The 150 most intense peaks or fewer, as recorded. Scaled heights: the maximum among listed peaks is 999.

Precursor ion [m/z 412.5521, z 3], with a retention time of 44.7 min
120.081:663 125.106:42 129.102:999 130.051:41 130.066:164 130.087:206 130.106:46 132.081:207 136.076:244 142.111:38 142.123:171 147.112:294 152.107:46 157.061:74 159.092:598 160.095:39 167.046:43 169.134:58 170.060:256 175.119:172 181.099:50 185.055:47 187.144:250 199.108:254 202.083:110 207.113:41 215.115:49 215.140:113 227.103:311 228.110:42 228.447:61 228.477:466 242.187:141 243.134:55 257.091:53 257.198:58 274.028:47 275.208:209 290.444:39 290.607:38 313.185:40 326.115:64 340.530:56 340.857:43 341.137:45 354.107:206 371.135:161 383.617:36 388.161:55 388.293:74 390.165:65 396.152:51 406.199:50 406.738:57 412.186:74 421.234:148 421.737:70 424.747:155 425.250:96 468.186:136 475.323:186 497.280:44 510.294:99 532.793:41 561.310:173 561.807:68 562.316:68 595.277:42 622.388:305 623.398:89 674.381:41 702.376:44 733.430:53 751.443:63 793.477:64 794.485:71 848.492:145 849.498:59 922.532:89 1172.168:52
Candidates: {"WSNPEFSLKK": 0.99}
Matched intensity: 45% | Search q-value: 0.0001 | Source protein: ATPase family AAA domain-containing protein 5 (ATAD5, Q96QE3) | Organism: Homo sapiens | Precursor neutral mass: 1234.634 Da | Order not fixed by the main ion series: W1-N3
Fragment annotation: 147.112 y1 +K, 275.208 y2 +K, 388.293 y3 +L, 475.323 y4 +S, 622.388 y5 +F, 751.443 y6 +E, 848.492 y7 +P, 424.747 y7++, 388.161 b3 +WSN, 129.102 y1-H2O, 130.087 y1-NH3, 257.198 y2-H2O, 733.430 y6-H2O, 371.135 b3-NH3, 468.186 b4-NH3, 702.376 internal PEFSLK, 120.081 F immonium, 159.092 W immonium, 160.095 W immonium 13C, 425.250 y7++ 13C, 849.498 y7 13C

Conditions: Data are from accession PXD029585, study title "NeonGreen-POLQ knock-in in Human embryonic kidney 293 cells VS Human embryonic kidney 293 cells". The biological material was derived from Homo sapiens. Conditions of this sample: strain: HEK-293T; material: nuclear extract; extract: mNeonGreen-Trap immunoprecipitation. Enzyme: trypsin. Acquisition details: instrument Orbitrap Exploris 480, fragmentation HCD.